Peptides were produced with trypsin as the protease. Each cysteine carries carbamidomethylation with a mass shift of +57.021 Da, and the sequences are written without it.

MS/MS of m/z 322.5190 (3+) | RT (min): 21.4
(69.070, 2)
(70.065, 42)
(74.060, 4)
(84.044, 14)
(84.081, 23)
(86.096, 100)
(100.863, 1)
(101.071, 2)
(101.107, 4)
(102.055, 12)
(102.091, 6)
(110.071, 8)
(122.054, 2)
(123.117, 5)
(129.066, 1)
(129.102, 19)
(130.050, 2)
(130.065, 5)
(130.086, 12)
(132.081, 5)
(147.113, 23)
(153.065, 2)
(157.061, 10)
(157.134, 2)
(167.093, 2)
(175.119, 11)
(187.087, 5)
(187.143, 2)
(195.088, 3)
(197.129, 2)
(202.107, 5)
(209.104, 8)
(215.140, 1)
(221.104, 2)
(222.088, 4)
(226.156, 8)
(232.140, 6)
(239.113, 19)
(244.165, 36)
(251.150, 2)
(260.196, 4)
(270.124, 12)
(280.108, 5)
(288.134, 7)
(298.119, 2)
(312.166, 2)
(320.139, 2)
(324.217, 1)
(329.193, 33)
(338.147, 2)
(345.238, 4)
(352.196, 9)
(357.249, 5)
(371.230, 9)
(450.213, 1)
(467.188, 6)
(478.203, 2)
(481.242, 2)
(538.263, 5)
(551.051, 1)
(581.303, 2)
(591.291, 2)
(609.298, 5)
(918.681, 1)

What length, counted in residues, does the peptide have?
9 amino acid residues.

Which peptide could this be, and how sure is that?
#1 THLEGALPK	0.99

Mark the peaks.
70.065 → immonium P
74.060 → y1²⁺
84.044 → immonium E-H2O
84.081 → immonium K-NH3
86.096 → immonium L/I
101.071 → int(GA-CO)
101.107 → immonium K
102.055 → immonium E
110.071 → immonium H
129.066 → int(GA)
129.102 → y1-H2O
130.086 → y1-NH3
147.113 → y1
221.104 → b2-H2O
226.156 → y2-H2O
239.113 → b2
244.165 → y2
251.150 → int(HL)
352.196 → b3
357.249 → y3
481.242 → b4
538.263 → b5
581.303 → a6
591.291 → b6-H2O
609.298 → b6

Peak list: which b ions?
b2, b3, b4, b5 and b6.

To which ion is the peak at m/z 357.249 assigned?
The peak at m/z 357.249 is y3: the last 3 residues (LPK), charge 1+.

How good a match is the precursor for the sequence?
m/z (calc) = 322.5187; error = +1.0 ppm.